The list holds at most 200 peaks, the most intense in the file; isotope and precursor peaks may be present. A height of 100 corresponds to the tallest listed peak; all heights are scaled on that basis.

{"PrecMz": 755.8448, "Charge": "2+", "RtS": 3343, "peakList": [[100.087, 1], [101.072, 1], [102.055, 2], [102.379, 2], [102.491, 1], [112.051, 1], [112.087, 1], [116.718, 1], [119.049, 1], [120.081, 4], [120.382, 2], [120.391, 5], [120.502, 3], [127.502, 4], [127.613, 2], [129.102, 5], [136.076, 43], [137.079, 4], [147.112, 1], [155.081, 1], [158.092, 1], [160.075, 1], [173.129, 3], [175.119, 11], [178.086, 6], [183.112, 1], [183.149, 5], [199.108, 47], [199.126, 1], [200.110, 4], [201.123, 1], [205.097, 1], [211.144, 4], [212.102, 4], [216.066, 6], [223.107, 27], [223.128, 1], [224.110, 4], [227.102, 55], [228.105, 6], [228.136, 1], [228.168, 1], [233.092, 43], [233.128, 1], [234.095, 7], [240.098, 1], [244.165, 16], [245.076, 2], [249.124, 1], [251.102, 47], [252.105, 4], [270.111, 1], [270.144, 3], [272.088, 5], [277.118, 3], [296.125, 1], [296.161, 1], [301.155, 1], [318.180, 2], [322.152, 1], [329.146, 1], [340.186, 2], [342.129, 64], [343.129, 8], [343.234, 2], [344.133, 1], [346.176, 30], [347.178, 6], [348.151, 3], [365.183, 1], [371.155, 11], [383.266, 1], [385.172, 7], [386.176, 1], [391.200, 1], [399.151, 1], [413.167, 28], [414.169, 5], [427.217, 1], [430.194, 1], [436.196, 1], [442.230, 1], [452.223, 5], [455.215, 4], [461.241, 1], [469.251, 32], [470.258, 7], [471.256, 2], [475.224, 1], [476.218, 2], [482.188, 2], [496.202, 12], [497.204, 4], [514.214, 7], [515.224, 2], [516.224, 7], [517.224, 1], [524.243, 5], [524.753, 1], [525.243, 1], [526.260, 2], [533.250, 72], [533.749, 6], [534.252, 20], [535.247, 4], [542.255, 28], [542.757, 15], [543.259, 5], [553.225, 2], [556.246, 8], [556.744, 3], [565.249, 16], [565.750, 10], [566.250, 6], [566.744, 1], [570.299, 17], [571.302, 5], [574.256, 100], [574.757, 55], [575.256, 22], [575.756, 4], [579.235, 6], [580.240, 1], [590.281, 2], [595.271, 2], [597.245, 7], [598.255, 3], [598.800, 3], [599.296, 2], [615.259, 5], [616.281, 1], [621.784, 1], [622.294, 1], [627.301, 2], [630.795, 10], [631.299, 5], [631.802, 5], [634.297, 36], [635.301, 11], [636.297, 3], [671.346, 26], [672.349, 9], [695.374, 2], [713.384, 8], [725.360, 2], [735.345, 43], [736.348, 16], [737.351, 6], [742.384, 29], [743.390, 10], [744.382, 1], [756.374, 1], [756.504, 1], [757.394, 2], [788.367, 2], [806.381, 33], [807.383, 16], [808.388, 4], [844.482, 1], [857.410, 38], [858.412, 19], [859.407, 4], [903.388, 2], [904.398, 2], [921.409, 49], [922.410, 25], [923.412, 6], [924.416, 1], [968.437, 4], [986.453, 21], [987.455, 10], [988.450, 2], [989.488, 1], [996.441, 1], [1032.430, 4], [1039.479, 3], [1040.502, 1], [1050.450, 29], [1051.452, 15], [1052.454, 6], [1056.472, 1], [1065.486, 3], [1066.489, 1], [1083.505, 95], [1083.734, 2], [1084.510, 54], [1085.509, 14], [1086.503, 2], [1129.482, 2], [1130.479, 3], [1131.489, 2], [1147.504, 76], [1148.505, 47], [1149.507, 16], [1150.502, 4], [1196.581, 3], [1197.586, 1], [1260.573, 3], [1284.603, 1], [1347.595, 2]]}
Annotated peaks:
102.055  imm. E
112.087  imm. R-NH3
136.076  imm. Y
137.079  imm. Y M+1
158.092  y1-NH3
173.129  int. SL-CO
175.119  y1
183.112  int. SL-H2O
183.149  int. LP-CO
199.108  int. TP
200.110  int. TP M+1
201.123  int. SL
211.144  int. LP
212.102  int. PN
223.107  a2
224.110  a2 M+1
227.102  int. PE
228.105  int. PE M+1
233.092  b2-H2O
234.095  b2-H2O M+1
245.076  int. ED
251.102  b2
252.105  b2 M+1
322.152  y2
340.186  int. LPE
342.129  int. PED
343.129  int. PED M+1
344.133  int. PED M+2
346.176  b3-H2O
347.178  b3-H2O M+1
413.167  int. PEDA
414.169  int. PEDA M+1
427.217  int. SLPE
436.196  y3
455.215  int. LPED
461.241  b4
469.251  y4-CH4SO
470.258  y4-CH4SO M+1
514.214  int. PEDAT
516.224  y4-NH3
517.224  y4-NH3 M+1
533.250  y4
534.252  y4 M+1
542.255  y10-CH4SO^2
542.757  y10-CH4SO^2 M+1
543.259  y10-CH4SO^2 M+2
565.249  y10-H2O^2
565.750  y10-H2O^2 M+1
566.250  y10-H2O^2 M+2
570.299  y5-CH4SO
571.302  y5-CH4SO M+1
574.256  y10^2
574.757  y10^2 M+1
575.256  y10^2 M+2
575.756  y10^2 M+3
590.281  b5
598.800  y11-CH4SO^2
599.296  y11-CH4SO^2 M+1
615.259  int. PEDATT
616.281  y5-H2O
630.795  y11^2
631.299  y11^2 M+1
631.802  y11^2 M+2
634.297  y5
635.301  y5 M+1
671.346  y6-CH4SO
672.349  y6-CH4SO M+1
735.345  y6
736.348  y6 M+1
737.351  y6 M+2
742.384  y7-CH4SO
743.390  y7-CH4SO M+1
788.367  y7-H2O
806.381  y7
807.383  y7 M+1
808.388  y7 M+2
857.410  y8-CH4SO
858.412  y8-CH4SO M+1
921.409  y8
922.410  y8 M+1
923.412  y8 M+2
924.416  y8 M+3
986.453  y9-CH4SO
987.455  y9-CH4SO M+1
988.450  y9-CH4SO M+2
1050.450  y9
1051.452  y9 M+1
1052.454  y9 M+2
1083.505  y10-CH4SO
1084.510  y10-CH4SO M+1
1085.509  y10-CH4SO M+2
1086.503  y10-CH4SO M+3
1129.482  y10-H2O
1130.479  y10-NH3
1131.489  y10-NH3 M+1
1147.504  y10
1148.505  y10 M+1
1149.507  y10 M+2
1150.502  y10 M+3
Best candidate: YSLPEDATTPNM[Oxidation]R
Match confidence: very high, 99%
PTMs: oxidation on M12; Monoisotopic mass: 1509.6770 Da; Backbone bonds with an ion: 11 of 12; Observed mass: 1509.675 Da; Order not shown by the fragments: Y1-S2

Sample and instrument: Source organism: Chlorella vulgaris. Recorded for this sample: material: whole cells; treatment: spark discharge; extract: pellet; time: directly processed. Proteins were digested with trypsin. Spectra were acquired by HCD fragmentation; the instrument was Q Exactive.